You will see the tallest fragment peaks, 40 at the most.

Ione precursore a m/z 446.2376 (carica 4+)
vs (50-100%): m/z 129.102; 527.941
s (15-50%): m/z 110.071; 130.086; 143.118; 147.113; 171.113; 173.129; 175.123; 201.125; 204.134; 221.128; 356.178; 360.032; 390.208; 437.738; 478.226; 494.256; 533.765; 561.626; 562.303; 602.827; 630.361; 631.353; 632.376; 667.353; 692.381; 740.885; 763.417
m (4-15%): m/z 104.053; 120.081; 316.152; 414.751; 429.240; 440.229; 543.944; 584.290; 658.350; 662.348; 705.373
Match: VTTFEKQEEKMQKR (90%)
Chemical formula: C76H128N22O25S | Monoisotopic mass: 1780.9142 Da | Mass error: +4.0 ppm | Matched intensity: 37% | Cleavages seen: 6 of 13 | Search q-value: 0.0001 | Protein: Prefoldin subunit beta (pfdB, Q6M0M5) | Species: Methanococcus maripaludis | Precursor neutral mass: 1780.921 Da | Order not shown by the fragments: K6-K10, M11-R14
Labelled peaks: 562.303: y4, 602.827: y9++, 667.353: y10++ +E, 740.885: y11++ +F, 494.256: y11+++, 527.941: y12+++ +T, 561.626: y13+++ +T, 201.125: b2 +VT, 658.350: y10-H2O++, 173.129: a2, 104.053: imm(M), 120.081: imm(F)

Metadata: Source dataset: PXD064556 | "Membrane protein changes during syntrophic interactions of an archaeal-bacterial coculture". The study's record names Nitratidesulfovibrio vulgaris str. Hildenborough and Methanococcus maripaludis S2. Sample conditions: treatment: monoculture; material: whole cells; medium: CCMA medium, anaerobic, 37 °C; time: stationary phase. The proteins were cleaved with trypsin. The mass spectrometer used was Orbitrap Exploris 480, with HCD as the fragmentation method.